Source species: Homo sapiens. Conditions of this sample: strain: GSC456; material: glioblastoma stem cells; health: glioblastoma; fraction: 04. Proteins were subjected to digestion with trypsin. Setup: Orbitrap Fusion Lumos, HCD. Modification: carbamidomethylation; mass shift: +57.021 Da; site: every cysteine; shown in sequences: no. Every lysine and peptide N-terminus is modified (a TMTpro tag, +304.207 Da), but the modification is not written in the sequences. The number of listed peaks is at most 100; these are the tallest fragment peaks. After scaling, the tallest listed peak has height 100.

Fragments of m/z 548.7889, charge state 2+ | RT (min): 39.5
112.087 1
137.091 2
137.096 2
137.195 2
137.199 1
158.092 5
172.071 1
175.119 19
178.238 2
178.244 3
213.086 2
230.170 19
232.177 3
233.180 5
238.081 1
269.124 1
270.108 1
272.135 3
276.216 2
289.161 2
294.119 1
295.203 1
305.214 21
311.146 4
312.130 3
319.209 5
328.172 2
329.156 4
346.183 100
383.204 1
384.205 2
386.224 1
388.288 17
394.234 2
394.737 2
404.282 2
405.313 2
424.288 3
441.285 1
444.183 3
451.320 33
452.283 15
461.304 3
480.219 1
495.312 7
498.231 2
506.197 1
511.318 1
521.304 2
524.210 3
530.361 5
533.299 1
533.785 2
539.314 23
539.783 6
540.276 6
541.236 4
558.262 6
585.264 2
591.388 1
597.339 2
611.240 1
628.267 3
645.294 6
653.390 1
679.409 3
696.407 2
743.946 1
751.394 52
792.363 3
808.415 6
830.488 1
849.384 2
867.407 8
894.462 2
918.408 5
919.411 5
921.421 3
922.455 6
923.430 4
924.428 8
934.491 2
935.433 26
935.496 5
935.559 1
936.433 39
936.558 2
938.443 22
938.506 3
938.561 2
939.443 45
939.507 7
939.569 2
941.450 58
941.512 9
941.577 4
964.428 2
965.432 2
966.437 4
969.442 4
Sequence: FSPDGNR
Certainty: near certain
Mods: only the fixed ones
Molecular formula: C41[13C]7H74N12[15N]2O15
Theoretical neutral mass: 1095.5634 Da
Mass error: -0.1 ppm
Backbone bonds with an ion: 5 of 6
Residues the ladder does not order: P3-D4
Fragment matches: 175.119 y1 +R; 289.161 y2 +N; 346.183 y3 +G; 558.262 y5 +PD; 645.294 y6 +S; 452.283 b1 +F; 539.314 b2 +S; 751.394 b4 +PD; 808.415 b5 +G; 922.455 b6 +N; 158.092 y1-17; 272.135 y2-17; 328.172 y3-18; 329.156 y3-17; 444.183 y4-17; 541.236 y5-17; 628.267 y6-17; 521.304 b2-18; 424.288 a1; 511.318 a2; 894.462 a6; 539.783 precursor-18^2; 540.276 precursor-17^2; 270.108 int(PDG); 112.087 imm. R-17; 305.214 cleaved tag